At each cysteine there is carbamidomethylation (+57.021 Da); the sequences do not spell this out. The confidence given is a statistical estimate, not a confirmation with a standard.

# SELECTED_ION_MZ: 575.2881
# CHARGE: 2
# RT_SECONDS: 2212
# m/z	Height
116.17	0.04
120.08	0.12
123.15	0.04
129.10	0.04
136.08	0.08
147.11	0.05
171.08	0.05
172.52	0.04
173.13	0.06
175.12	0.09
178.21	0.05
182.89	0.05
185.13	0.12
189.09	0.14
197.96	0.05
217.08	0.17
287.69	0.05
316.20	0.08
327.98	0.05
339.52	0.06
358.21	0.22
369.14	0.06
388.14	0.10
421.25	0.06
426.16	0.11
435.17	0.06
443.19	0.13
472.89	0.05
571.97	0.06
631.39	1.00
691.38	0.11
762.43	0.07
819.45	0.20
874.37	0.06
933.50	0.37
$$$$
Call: SENGMPIFVR (99%)
Elemental formula: C50H80N14O15S; Calculated monoisotopic mass: 1148.5648 Da; Explained intensity: 64%; Cleavages seen: 6 of 9; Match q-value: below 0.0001; Protein: Heavy metal efflux pump, CzcA family (Fjoh_4482, A5FBD3); Residues: 247-256; Taxon: Flavobacterium johnsoniae
Assignments: imm F 120.08 | y1 175.12 | a2 189.09 | b2 217.08 | y5²⁺ 316.20 | int. PIF 358.21 | b4 388.14 | y3 421.25 | y5 631.39 | y6 762.43 | y7 819.45 | y8 933.50

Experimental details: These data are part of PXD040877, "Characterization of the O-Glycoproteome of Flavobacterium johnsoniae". Sample organism: Flavobacterium johnsoniae UW101. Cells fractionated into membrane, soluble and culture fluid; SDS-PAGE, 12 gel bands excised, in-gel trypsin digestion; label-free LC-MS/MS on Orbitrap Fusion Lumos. Conditions of this sample: strain: UW101; extract: SDS-PAGE gel bands, trypsin digest. Proteolytic enzyme: trypsin. The instrument in this experiment was Orbitrap Fusion Lumos.